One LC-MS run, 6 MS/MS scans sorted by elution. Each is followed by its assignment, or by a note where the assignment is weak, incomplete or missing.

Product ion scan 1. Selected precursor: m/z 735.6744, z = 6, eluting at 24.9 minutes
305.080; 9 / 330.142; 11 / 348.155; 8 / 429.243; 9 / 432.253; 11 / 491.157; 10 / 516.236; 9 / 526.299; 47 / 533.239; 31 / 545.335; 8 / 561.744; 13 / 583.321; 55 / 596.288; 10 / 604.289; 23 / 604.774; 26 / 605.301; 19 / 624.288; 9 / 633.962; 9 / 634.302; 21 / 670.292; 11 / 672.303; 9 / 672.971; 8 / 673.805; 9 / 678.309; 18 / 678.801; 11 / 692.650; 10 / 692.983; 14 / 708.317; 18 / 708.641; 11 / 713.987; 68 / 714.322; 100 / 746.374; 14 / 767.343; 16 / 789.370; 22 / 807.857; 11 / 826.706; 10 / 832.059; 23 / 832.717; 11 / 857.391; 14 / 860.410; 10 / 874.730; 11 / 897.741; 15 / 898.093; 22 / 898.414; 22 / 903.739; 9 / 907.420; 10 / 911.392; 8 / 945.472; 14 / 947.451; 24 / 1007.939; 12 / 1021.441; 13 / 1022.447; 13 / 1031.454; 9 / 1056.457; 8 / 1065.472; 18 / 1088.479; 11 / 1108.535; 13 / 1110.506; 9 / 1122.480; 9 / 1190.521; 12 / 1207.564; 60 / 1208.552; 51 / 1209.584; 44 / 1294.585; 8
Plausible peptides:
* KQPHGGQQKPSYGSGYQSHQGQQQSYNQSPYSNYGPPQGK isolated at M+1 | doubtful
* KQPHGGQQKPSYGSGYQSHQGQQQSYN(deam)QSPYSNYGPPQGK | doubtful
* KQPHGGQQKPSYGSGYQSHQGQQQ(deam)SYNQSPYSNYGPPQGK | doubtful
* KQPHGGQQKPSYGSGYQSHQGQQ(deam)QSYNQSPYSNYGPPQGK | doubtful
Fragment assignments (best match):
  429.243 y4
  526.299 y5
  583.321 y6
  746.374 y7
  860.410 y8
  947.451 y9
  1110.506 y10
  1207.564 y11
  604.289 y11++
  1294.585 y12
  605.301 b6
  789.370 b22+++
  832.059 b23+++
  874.730 b24+++
  903.739 b25+++
  1190.521 y11-NH3
  330.142 int. PSY-H2O
  348.155 int. PSY

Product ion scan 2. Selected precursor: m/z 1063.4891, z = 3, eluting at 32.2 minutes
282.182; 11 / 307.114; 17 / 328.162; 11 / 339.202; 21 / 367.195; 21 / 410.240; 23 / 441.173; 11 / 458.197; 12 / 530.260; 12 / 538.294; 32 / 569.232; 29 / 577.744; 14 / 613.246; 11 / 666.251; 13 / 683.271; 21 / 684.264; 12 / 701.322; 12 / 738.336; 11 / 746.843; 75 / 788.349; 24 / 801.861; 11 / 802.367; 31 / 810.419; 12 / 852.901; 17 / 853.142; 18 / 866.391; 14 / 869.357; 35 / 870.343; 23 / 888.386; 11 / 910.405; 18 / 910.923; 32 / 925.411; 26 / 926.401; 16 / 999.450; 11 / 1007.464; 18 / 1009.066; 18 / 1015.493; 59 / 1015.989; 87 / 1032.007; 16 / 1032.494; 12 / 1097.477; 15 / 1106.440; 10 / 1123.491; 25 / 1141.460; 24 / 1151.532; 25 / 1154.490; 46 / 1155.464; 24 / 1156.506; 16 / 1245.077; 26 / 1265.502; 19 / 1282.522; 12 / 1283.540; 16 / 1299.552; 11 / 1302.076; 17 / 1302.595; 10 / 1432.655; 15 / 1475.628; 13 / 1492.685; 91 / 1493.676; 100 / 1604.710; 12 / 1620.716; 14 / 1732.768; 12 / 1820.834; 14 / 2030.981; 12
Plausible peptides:
* QTNNQN(deam)WGSQPIAQQPLQGGDHSGNYGYK | doubtful
* QTNNQNWGSQPIAQQ(deam)PLQGGDHSGNYGYK | doubtful
* QTNNQNWGSQPIAQ(deam)QPLQGGDHSGNYGYK | doubtful
* QTNNQNWGSQPIAQQPLQGGDHSGNYGYK isolated at M+1 | doubtful
Fragment assignments (best match):
  367.195 y3
  530.260 y4
  701.322 y6
  788.349 y7
  925.411 y8
  1097.477 y10
  1154.490 y11
  577.744 y11++
  1282.522 y12
  1492.685 y14
  746.843 y14++
  1620.716 y15
  910.405 y17++
  1015.493 y19++
  1151.532 y22++
  1302.076 y24++
  458.197 b4
  1265.502 y12-NH3
  1475.628 y14-NH3
  738.336 y14-NH3++
  801.861 y15-H2O++
  802.367 y15-NH3++
  866.391 y16-NH3++
  441.173 b4-NH3
  569.232 b5-NH3
  683.271 b6-H2O
  684.264 b6-NH3
  869.357 b7-H2O
  870.343 b7-NH3
  1141.460 b10-H2O
  282.182 int. PIA
  328.162 int. AQQ
  339.202 int. QPI
  410.240 int. QPIA
  538.294 int. PIAQQ
  1015.989 y19++ isotope

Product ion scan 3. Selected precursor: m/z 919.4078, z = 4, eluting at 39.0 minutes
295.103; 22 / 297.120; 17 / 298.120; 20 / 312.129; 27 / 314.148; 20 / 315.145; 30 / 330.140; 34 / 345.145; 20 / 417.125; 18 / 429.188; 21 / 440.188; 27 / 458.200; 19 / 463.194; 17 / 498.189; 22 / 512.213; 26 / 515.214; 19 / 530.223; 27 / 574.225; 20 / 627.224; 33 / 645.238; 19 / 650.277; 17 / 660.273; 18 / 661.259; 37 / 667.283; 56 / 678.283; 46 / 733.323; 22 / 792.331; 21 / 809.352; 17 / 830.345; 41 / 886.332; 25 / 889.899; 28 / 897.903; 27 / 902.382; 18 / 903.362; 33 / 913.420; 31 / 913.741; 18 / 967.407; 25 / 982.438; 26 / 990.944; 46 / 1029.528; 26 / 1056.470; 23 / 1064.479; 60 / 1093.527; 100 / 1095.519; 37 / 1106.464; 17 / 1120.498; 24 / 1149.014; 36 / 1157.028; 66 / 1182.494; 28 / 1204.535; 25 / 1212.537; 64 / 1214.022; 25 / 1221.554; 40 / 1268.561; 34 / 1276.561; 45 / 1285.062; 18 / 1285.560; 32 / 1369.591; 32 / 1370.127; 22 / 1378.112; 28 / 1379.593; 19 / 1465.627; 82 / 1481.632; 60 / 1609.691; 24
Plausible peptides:
* NQSQGYNQWQQGQFW(ox)GQKPWSQHYHQGYY | tentative
* NQSQGYNQWQQGQFWGQKPW(ox)SQHYHQGYY | doubtful
The peaks do not settle the modification site.
Fragment assignments (best match):
  345.145 y2
  530.223 y4
  667.283 y5
  830.345 y6
  967.407 y7
  1182.494 y9
  1465.627 y11
  733.323 y11++
  889.899 y14++
  990.944 y15++
  1064.479 y16++
  1157.028 y18++
  1285.062 y20++
  1378.112 y21++
  330.140 b3
  458.200 b4
  515.214 b5
  678.283 b6
  792.331 b7
  1106.464 b9
  512.213 y4-H2O
  982.438 y15-NH3++
  1212.537 y19-NH3++
  1276.561 y20-NH3++
  1369.591 y21-NH3++
  312.129 b3-H2O
  440.188 b4-H2O
  498.189 b5-NH3
  660.273 b6-H2O
  661.259 b6-NH3
  902.382 b8-H2O
  903.362 b8-NH3
  314.148 int. QQG
  315.145 int. QW
  429.188 int. NQW
  463.194 int. QGYN
  1285.560 y20++ isotope

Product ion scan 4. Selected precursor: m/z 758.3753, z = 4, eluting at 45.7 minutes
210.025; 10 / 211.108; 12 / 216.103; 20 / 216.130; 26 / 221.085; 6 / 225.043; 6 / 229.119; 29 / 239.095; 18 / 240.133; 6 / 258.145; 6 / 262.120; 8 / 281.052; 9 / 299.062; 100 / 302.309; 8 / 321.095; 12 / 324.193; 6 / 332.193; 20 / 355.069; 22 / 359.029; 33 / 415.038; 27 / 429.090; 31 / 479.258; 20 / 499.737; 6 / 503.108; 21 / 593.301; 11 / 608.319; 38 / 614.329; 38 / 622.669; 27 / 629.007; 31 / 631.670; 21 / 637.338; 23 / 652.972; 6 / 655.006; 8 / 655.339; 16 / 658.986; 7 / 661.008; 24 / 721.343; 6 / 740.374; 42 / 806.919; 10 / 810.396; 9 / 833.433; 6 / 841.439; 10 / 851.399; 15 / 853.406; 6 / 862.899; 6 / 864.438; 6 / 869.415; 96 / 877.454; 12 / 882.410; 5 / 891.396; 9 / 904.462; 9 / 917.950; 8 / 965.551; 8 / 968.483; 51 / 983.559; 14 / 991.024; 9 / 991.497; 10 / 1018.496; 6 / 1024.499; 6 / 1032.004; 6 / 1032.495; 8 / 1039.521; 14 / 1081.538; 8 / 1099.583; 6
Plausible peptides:
* EVLAGRPLFPHVLC(triox)HNC(cam)AVEFNFGQK | doubtful
Fragment assignments:
  332.193 y3
  479.258 y4
  240.133 y4++
  593.301 y5
  740.374 y6
  869.415 y7
  968.483 y8
  1039.521 y9
  229.119 b2
  983.559 b9
  1032.004 b18++
  1081.538 b19++
  851.399 b22+++
  258.145 y2-NH3
  211.108 b2-H2O
  324.193 b3-H2O
  965.551 b9-H2O

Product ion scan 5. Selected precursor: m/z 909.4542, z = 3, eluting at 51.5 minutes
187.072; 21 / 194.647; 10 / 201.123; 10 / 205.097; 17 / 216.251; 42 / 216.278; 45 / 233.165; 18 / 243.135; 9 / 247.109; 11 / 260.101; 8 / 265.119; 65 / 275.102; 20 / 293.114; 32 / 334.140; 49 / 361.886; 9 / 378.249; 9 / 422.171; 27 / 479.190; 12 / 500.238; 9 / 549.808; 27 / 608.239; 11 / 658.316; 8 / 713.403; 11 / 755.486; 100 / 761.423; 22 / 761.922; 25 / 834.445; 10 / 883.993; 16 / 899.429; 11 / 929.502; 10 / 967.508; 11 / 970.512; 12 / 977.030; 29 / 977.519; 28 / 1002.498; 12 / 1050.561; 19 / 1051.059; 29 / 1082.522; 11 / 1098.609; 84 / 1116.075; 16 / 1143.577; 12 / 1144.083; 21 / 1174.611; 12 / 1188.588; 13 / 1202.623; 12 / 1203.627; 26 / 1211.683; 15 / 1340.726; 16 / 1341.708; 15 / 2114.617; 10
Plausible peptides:
* EYFGEFGEIEAIELPMDPKLNKR isolated at M+1 | fairly confident
Matched intensity: 60%
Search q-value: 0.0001
Fragment assignments:
  755.486 y6
  378.249 y6++
  1098.609 y9
  549.808 y9++
  1211.683 y10
  1340.726 y11
  883.993 y15++
  977.030 y17++
  1050.561 y18++
  1143.577 y20++
  293.114 b2
  275.102 b2-H2O
  422.171 b3-H2O
  479.190 b4-H2O
  608.239 b5-H2O
  265.119 a2
  187.072 int. GE
  205.097 int. FG
  243.135 int. EI
  334.140 int. FGE
  1051.059 y18++ isotope
  1144.083 y20++ isotope

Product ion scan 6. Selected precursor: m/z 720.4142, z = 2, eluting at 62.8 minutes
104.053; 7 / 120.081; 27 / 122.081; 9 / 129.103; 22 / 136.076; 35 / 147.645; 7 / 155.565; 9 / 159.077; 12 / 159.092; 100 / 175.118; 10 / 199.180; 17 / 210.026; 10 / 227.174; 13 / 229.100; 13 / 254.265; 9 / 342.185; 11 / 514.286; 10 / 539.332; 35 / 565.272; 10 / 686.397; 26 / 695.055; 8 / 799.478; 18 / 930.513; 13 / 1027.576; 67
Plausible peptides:
* LLWPMLFPVAPR | confident
Matched intensity: 74%
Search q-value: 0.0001
Termini: one end was not made by the enzyme
Fragment assignments:
  175.118 y1
  539.332 y5
  686.397 y6
  799.478 y7
  930.513 y8
  1027.576 y9
  514.286 y9++
  227.174 b2
  199.180 a2
  229.100 int. PM
  342.185 int. PML
  104.053 M immonium
  120.081 F immonium
  159.092 W immonium

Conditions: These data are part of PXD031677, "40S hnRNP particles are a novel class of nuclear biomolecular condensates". The sample was taken from Homo sapiens. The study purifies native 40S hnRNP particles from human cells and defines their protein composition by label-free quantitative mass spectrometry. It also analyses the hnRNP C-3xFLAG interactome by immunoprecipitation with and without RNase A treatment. Gradient fraction 9 was acetone/TCA precipitated and digested with LysC/trypsin, then run on nanoLC-Q Exactive HF (90 min C18, DDA, 3 injections). FLAG IP eluates were in-gel digested and run on a Q Exactive. Proteins were proteolysed with trypsin.